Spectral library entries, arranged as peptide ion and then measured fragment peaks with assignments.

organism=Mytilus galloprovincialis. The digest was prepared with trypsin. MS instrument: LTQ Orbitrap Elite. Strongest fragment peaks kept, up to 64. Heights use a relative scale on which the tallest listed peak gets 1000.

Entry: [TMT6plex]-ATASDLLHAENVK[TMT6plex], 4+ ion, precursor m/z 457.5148
107.540/47
110.071/932 = immonium H
119.384/62
119.902/49
120.081/181
125.171/51
143.146/60
143.193/62
150.860/51
152.595/44
156.923/53
168.920/57
184.640/53
206.410/54
209.104/195 = int. HA
230.170/329 = whole tag
248.181/58
251.151/138 = int. LH
251.248/236
255.261/368
256.519/54
257.255/402
261.269/321
277.128/52
282.181/52
301.208/249 = b1
335.855/64
358.230/94
364.649/77
374.261/86 = a2
376.276/1000 = y1
384.245/127 = b2-H2O
402.255/433 = b2
422.210/66
472.679/84
473.293/178 = b3
475.348/74 = y2
488.556/74
492.450/66
542.314/93 = b4-H2O
549.159/65
657.340/75 = b5-H2O
675.352/617 = b5
699.874/71
718.431/69 = y4
721.002/77
788.435/325 = b6
790.475/93
843.713/64
876.627/73
883.508/87 = b7-H2O
901.519/839 = b7
903.530/28
942.969/75
946.575/86
957.377/90
1016.350/82
1036.210/82
1331.321/114
1431.835/101
1471.106/103
1687.557/106
1740.033/104
1816.860/120
Probability: 0.99

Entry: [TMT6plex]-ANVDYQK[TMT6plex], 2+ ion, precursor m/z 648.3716
110.071/16
136.076/21 = immonium Y
173.149/20
175.119/55
175.156/19
186.124/18
188.159/82
214.119/18
230.170/562 = whole tag
251.247/657
255.145/24
257.255/926
259.262/58
259.274/1000
272.171/100
273.212/106 = a1
301.206/117 = b1
301.243/20
318.232/18
351.311/33
376.275/141 = y1
387.255/43 = a2
415.249/161 = b2
459.671/16
462.230/18
486.323/91 = a3
487.309/17 = y2-NH3
504.333/93 = y2
514.318/65 = b3
531.343/21
557.358/21
606.680/16
614.298/18
629.344/515 = b4
662.698/18
667.397/262 = y3
764.412/70 = y4-H2O
771.995/16
782.425/159 = y4
792.408/136 = b5
830.234/17
875.935/16
881.491/38 = y5
891.470/21
892.468/53 = a6
896.314/18
917.858/16
920.456/90 = b6
938.474/70
966.463/43
995.532/103 = y6
1008.520/19
1066.571/102
1094.577/20
1102.230/21
1108.578/20
1116.725/22
1120.586/54
1121.580/148
1137.608/153
1138.608/792
1140.613/117
1206.965/22
1275.546/23
Probability: 0.99